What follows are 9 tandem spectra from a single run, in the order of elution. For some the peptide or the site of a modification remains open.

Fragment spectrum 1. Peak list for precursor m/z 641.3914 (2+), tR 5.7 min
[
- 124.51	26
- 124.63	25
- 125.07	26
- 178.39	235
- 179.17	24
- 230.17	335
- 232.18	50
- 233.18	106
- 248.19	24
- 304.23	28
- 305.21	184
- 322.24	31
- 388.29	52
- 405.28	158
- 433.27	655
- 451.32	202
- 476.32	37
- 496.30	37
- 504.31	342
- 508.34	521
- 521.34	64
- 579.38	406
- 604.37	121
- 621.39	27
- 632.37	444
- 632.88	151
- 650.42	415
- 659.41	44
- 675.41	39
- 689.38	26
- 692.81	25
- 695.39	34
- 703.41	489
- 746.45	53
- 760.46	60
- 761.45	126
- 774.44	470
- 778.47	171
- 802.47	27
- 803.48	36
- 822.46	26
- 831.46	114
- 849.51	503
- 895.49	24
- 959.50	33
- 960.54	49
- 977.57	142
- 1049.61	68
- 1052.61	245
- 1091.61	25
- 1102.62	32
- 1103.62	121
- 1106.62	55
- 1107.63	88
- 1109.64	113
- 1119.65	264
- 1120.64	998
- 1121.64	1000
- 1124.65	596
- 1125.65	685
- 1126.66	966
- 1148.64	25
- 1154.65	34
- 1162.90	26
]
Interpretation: (tmtpro)-QAQAAGK(tmtpro) (95%)
Mods: a TMTpro tag on the N-terminus and a TMTpro tag on K7
Error: -1.2 ppm
Explained intensity: 45%
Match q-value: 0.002
From protein: Translation machinery-associated protein 46 (TMA46, Q12000)
Taxon: Saccharomyces cerevisiae
Explained peaks: cleaved tag 305.21, a1 405.28, b1 433.27, y1 451.32, a2 476.32, b2 504.31, y2 508.34, y3 579.38, a3 604.37, b3 632.37, precursor-NH3²⁺ 632.88, y4 650.42, a4 675.41, b4 703.41, a5 746.45, y5-NH3 761.45, b5 774.44, y5 778.47, b6 831.46, y6 849.51

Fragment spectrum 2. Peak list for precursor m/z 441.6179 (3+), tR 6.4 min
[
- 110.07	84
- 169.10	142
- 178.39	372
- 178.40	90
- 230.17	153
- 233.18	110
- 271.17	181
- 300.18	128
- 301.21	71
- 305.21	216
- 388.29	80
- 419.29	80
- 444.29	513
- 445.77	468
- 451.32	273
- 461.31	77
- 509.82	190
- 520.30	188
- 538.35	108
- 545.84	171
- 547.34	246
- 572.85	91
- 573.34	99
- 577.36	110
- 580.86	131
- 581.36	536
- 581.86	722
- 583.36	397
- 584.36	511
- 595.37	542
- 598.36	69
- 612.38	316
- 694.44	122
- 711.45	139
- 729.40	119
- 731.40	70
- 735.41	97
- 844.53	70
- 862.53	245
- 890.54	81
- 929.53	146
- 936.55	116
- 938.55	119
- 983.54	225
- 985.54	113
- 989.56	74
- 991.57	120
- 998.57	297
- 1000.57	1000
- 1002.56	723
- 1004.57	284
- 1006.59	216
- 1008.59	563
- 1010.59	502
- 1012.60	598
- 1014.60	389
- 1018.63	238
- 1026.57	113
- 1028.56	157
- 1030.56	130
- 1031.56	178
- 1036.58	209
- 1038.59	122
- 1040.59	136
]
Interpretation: (tmtpro)-RPAVGSK(tmtpro) (90%)
Mods: a TMTpro tag on the N-terminus and a TMTpro tag on K7
Error: -0.6 ppm
Explained intensity: 15%
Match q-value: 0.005
From protein: Transcriptional activator protein CUP2 (CUP2, P15315)
Taxon: Saccharomyces cerevisiae
Explained peaks: b2-NH3²⁺ 271.17, cleaved tag 305.21, y1 451.32, b1 461.31, y2 538.35, y3-H2O 577.36, y3 595.37, b3-NH3 612.38, y4 694.44, b4-NH3 711.45, y6 862.53

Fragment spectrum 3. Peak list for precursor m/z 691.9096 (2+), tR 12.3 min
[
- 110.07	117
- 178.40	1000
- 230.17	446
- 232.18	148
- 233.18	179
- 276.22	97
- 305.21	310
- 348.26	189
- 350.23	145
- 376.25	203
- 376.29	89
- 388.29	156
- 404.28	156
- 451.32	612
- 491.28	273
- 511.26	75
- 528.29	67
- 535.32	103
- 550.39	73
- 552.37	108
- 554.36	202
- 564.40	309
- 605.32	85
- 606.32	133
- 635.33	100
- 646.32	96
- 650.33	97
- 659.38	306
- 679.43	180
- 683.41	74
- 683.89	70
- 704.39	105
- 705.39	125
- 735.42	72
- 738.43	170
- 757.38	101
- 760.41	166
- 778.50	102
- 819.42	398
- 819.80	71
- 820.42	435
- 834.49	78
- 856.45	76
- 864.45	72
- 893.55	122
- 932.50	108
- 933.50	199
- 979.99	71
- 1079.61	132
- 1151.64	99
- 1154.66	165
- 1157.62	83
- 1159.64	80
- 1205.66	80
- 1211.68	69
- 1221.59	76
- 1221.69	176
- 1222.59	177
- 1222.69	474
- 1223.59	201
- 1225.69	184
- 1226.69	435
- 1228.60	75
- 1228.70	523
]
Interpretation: (tmtpro)-ADNVDIK(tmtpro) (90%)
Mods: a TMTpro tag on the N-terminus and a TMTpro tag on K7
Error: -1.1 ppm
Explained intensity: 25%
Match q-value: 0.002
From protein: Cell wall assembly regulator SMI1 (SMI1, P32566)
Taxon: Saccharomyces cerevisiae
Explained peaks: cleaved tag 305.21, a1 348.26, b1 376.25, y1 451.32, b2 491.28, y2 564.40, b3 605.32, y3 679.43, b4 704.39, y4 778.50, b5 819.42, b6 932.50

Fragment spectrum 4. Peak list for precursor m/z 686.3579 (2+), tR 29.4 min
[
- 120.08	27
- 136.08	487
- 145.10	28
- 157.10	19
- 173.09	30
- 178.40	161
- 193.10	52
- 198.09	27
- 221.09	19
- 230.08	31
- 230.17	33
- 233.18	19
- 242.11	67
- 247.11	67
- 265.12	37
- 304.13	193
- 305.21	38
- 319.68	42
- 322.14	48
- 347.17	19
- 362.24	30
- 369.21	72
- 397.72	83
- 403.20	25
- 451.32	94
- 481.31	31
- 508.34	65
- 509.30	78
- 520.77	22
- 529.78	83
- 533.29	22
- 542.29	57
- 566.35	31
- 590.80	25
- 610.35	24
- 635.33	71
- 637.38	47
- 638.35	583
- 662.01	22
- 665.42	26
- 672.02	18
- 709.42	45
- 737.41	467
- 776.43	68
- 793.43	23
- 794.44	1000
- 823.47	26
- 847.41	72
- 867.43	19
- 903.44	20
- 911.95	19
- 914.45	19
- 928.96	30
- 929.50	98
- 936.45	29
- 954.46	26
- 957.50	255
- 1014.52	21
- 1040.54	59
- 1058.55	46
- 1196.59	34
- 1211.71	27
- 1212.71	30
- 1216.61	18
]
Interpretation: unassigned

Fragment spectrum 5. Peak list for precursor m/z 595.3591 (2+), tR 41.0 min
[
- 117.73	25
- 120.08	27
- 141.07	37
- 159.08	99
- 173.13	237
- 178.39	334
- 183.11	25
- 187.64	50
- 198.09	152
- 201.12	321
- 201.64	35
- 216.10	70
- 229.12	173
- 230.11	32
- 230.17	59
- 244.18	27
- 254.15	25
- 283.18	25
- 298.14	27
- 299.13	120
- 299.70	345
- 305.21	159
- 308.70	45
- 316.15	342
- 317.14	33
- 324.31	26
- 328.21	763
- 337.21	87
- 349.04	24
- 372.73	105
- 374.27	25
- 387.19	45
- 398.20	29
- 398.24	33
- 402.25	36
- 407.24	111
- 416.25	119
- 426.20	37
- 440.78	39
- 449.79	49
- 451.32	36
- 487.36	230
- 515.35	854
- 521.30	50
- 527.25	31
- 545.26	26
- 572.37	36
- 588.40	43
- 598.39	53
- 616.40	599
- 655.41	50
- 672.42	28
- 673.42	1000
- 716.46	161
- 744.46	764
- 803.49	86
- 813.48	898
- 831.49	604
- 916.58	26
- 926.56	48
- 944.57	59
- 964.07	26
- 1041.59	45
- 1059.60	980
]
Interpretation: no peptide assigned

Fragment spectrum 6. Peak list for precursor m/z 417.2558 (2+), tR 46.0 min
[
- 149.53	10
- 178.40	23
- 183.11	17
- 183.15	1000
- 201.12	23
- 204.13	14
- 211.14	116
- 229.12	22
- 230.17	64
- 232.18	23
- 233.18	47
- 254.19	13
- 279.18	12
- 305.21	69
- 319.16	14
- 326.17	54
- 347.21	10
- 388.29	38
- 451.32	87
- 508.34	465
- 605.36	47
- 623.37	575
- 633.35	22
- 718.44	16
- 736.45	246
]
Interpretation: no confident match

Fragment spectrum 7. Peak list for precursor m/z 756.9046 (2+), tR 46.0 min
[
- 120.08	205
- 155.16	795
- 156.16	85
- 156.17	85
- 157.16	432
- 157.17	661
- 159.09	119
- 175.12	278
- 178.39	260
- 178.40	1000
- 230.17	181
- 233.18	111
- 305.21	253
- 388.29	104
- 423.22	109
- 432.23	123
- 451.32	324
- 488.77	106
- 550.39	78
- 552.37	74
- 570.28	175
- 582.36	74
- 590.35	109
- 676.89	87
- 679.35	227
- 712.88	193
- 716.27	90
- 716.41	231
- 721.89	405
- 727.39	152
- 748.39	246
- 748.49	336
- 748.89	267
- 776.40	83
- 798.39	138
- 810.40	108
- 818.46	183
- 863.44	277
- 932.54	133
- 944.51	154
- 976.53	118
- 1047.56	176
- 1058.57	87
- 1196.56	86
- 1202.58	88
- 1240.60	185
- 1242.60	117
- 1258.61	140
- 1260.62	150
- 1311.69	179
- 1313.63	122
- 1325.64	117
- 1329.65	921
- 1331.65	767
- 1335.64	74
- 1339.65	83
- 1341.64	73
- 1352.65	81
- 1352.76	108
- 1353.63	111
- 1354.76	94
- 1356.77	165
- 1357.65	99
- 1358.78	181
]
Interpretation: no peptide assigned

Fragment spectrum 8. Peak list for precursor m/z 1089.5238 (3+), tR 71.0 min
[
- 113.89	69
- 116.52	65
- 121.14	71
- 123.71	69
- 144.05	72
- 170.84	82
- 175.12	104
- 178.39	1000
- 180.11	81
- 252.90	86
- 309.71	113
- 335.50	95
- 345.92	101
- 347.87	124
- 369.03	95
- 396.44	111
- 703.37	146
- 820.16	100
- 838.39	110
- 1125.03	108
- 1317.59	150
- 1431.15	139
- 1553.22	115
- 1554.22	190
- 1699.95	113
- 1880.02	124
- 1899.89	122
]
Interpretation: unassigned

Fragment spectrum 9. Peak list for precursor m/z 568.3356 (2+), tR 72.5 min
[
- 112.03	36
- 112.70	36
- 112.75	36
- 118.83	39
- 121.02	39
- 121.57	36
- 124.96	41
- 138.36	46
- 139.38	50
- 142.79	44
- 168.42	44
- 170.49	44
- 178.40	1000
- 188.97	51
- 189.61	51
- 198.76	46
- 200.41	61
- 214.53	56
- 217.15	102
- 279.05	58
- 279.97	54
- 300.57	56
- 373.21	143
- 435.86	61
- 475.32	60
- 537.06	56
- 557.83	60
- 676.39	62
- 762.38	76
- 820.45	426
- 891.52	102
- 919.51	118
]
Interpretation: (tmtpro)-VASNSGVVV (55%)
Explained peaks: y2 217.15, b2 475.32, b4 676.39, b6 820.45, a7 891.52, b7 919.51

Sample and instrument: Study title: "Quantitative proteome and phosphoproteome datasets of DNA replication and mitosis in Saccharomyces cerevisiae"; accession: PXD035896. The biological material was derived from Saccharomyces cerevisiae. The sample: strain: W303; material: cells; genotype: wild type; medium: YEPD (yeast extract, peptone, glucose); method: TMT isobaric labelling. Proteolytic enzyme: trypsin. Peptides were fragmented with HCD.